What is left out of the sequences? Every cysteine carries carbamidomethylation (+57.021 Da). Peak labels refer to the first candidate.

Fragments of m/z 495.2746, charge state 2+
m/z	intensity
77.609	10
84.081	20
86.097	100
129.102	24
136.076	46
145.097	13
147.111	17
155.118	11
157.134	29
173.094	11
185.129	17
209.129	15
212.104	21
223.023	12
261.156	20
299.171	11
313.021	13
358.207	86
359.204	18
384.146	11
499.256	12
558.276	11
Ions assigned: 84.081 [immonium K-NH3], 86.097 [immonium L/I], 129.102 [y(1)-H2O], 136.076 [immonium Y], 147.111 [y(1)], 157.134 [a(2)], 185.129 [b(2)], 212.104 [int(PN)], 261.156 [y(2)], 299.171 [b(3)], 358.207 [y(3)]
Matches:
1) LANYGIPNK | 0.99
Chemical formula: C45H72N12O13 | Theoretical neutral mass: 988.5342 Da | Mass error: +0.5 ppm | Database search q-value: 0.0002 | From protein: ATP-dependent RecD2 DNA helicase (recD2, A0A0H2ZMS3) | Protein positions: 157-165 | Organism: Streptococcus pneumoniae | Measured neutral mass: 988.535 Da

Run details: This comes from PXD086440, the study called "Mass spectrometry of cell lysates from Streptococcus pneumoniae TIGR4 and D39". Organisms in this study: Streptococcus pneumoniae TIGR4 and Streptococcus pneumoniae D39. Proteins were digested with trypsin. The peptides were measured on Q Exactive HF.